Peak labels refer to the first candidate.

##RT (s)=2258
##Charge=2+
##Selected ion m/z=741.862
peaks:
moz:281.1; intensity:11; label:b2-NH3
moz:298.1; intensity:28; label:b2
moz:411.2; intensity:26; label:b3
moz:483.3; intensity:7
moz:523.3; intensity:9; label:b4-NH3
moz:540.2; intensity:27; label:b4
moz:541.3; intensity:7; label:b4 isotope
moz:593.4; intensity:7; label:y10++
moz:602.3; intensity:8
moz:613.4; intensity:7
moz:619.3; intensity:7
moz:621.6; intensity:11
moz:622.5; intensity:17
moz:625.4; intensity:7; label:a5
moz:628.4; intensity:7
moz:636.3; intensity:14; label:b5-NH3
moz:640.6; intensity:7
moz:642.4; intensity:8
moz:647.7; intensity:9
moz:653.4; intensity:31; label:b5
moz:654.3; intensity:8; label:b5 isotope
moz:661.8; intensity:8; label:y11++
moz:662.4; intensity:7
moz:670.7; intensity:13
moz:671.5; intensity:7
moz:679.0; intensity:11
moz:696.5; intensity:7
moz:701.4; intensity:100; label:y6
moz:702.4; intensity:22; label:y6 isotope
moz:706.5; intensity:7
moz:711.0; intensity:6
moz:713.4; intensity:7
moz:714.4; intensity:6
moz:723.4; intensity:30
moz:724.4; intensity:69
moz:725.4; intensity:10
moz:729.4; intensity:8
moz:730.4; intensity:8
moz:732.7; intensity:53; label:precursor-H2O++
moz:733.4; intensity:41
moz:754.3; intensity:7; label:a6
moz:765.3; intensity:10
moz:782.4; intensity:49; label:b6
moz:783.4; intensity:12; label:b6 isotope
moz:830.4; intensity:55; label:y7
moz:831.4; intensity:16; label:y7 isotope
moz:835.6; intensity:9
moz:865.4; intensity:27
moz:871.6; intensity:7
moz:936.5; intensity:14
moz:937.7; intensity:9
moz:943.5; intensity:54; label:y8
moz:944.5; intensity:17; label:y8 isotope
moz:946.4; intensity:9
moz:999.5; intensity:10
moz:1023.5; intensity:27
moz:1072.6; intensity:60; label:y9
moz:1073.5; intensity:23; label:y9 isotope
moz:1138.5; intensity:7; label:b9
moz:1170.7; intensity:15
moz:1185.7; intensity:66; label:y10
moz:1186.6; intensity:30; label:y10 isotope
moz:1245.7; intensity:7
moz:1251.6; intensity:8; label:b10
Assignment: C[Carbamidomethyl]HLELEPC[Carbamidomethyl]VIGR - 0.99
Intensity explained: 62%
Bonds covered: 8 of 11
Taxon: Chlamydomonas reinhardtii
Precursor neutral mass: 1481.709 Da
Order not fixed by the main ion series: P7-V9, G11-R12

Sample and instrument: The origin of the sample is Chlamydomonas reinhardtii. Sample details: run type: fraction series; material: whole cells; fraction: 50. Enzyme used for proteolysis: trypsin. MS/MS fragmentation: CID. Fragment tolerance: 0.5 m/z.